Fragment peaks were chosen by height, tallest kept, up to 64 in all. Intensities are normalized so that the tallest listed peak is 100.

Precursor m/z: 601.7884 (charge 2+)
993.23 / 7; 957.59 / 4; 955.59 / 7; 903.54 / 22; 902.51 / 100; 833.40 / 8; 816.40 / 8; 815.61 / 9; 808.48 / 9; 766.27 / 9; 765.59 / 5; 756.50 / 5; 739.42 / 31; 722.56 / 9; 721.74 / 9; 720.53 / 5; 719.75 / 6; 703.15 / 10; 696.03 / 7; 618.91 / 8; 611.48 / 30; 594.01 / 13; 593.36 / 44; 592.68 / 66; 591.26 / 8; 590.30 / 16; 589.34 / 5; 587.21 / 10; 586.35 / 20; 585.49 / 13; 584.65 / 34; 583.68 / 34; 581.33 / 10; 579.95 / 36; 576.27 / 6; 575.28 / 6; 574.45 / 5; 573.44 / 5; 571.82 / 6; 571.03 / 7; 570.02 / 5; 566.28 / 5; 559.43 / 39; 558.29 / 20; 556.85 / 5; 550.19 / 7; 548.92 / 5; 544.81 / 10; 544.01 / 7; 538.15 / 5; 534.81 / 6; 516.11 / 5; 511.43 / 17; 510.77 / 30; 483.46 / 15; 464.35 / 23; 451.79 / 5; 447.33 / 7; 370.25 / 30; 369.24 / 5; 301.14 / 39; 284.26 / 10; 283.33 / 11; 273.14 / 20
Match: NWYQGAIC[+57.0215]GK[+6.0201] (confidence 99%)
Modifications: carbamidomethylation on C8 and a heavy SILAC label on K10
Calculated mass: 1201.5646 Da
Precursor error: -1.9 ppm
Bond coverage: 6 of 9
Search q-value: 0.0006
Source protein: Periostin (Postn, Q62009)
Location: 64-73
Protein's organism: Mus musculus
Residues the ladder does not order: G5-A6, C8-K10
Fragment annotation: 902.51 -> y8; 592.68 -> precursor-18^2; 301.14 -> b2; 739.42 -> y7; 611.48 -> y6; 370.25 -> y3; 464.35 -> b3; 903.54 -> y8+i; 273.14 -> a2; 483.46 -> y4; 283.33 -> b2-18; 544.81 -> y9^2; 815.61 -> b7-18; 833.40 -> b7; 447.33 -> b3-17; 575.28 -> b4-17; 451.79 -> y8^2; 574.45 -> b4-18

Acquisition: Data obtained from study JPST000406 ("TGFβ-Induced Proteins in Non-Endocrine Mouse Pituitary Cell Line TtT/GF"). The sample under study is from Mus musculus. The sample: strain: TtT/GF; material: cultured cells; silac mix: vehicle (light) and TGFβ (heavy); fraction: fraction 17. enzyme=trypsin. Acquired on LTQ Orbitrap. Fragment m/z values are accurate only to about 0.5.